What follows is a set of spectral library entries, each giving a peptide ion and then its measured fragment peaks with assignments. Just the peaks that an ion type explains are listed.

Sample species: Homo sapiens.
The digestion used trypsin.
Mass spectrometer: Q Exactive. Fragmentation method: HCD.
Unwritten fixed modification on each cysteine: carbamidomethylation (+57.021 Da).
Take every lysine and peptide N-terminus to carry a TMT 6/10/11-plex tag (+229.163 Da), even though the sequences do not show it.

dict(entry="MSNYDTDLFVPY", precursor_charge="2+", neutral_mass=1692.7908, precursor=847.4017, peaks={120.08: (37, "immonium F"), 136.08: (37, "immonium Y"), 202.08: (5, "internal SN"), 230.17: (48, "tag ion"), 261.12: (17, "y2-H2O"), 279.13: (66, "y2"), 562.29: (18, "b3"), 697.36: (7, "a4"), 725.35: (13, "b4"), 840.38: (30, "b5"), 1056.45: (100, "b7"), 1169.54: (24, "b8"), 1288.61: (11, "a9"), 1316.61: (11, "b9")})
Posterior probability: 0.99

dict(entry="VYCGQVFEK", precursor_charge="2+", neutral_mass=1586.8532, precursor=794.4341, peaks={120.08: (12, "immonium F"), 136.08: (13, "immonium Y"), 230.17: (100, "tag ion"), 301.24: (19, "a1"), 329.24: (30, "b1"), 376.28: (33, "y1"), 492.30: (5, "b2"), 505.32: (18, "y2"), 624.33: (4, "a3"), 652.34: (7, "b3"), 652.39: (20, "y3"), 709.35: (4, "b4"), 751.46: (13, "y4"), 809.42: (10, "a5"), 837.41: (19, "b5"), 908.48: (4, "a6"), 936.47: (9, "b6"), 1083.55: (5, "b7"), 1096.57: (5, "y7"), 1212.59: (5, "b8"), 1259.63: (12, "y8")})
Posterior probability: 0.99

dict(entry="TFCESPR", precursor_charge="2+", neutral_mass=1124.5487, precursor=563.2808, peaks={120.08: (12, "immonium F"), 158.09: (19, "y1-NH3"), 175.12: (51, "y1"), 230.17: (100, "tag ion"), 255.15: (62, "y2-NH3"), 272.17: (26, "y2"), 303.22: (12, "a1"), 331.22: (29, "b1"), 359.20: (46, "y3"), 377.11: (7, "internal CES"), 478.29: (32, "b2"), 554.28: (7, "p-H2O^2"), 610.32: (13, "a3"), 638.31: (30, "b3"), 648.28: (13, "y5"), 739.36: (20, "a4"), 767.36: (52, "b4"), 795.35: (19, "y6"), 826.40: (27, "a5"), 854.39: (36, "b5")})
Posterior probability: 0.99